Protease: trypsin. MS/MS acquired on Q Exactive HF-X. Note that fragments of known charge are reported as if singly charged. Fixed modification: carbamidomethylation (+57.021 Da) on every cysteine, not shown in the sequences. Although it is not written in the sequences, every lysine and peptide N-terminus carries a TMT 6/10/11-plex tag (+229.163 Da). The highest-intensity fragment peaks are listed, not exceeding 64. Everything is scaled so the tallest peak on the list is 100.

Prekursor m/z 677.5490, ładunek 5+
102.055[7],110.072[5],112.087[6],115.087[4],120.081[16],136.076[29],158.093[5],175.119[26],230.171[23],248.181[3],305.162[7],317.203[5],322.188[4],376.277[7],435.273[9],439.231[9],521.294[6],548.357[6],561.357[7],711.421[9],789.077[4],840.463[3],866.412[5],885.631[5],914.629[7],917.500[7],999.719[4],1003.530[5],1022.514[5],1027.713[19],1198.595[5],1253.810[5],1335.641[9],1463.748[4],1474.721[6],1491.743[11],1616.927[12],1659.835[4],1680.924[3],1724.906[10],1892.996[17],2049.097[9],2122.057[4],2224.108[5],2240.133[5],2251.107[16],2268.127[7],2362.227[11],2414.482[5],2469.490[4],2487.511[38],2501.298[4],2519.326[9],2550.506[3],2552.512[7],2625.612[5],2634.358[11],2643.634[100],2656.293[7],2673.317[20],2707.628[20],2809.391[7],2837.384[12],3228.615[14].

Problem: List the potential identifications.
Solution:
1. SFGTEDRPTDRPAPPREEIYEYIIFR, probability 0.99

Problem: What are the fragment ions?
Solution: 175.119 = y(1), 322.188 = y(2), 435.273 = y(3), 548.357 = y(4), 711.421 = y(5), 840.463 = y(6), 1003.530 = y(7), 1724.906 = y(13), 1892.996 = y(15), 2049.097 = y(16), 2362.227 = y(19), 317.203 = b(1), 521.294 = b(3), 866.412 = b(6), 1022.514 = b(7), 1335.641 = b(10), 1491.743 = b(11), 1659.835 = b(13), 2268.127 = b(18), 2673.317 = b(21), 158.093 = y(1)-NH3, 305.162 = y(2)-NH3, 2501.298 = y(20)-NH3, 1474.721 = b(11)-NH3, 2122.057 = b(17)-NH3, 2251.107 = b(18)-NH3, 2656.293 = b(21)-NH3, 1463.748 = a(11), 2240.133 = a(18), 102.055 = immonium E, 112.087 = immonium R-NH3, 120.081 = immonium F, 136.076 = immonium Y, 230.171 = tag ion

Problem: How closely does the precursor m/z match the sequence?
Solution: Calculated m/z 677.5503 implies an error of -1.9 ppm.

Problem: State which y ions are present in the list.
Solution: y1, y2, y3, y4, y5, y6, y7, y13, y15, y16 and y19.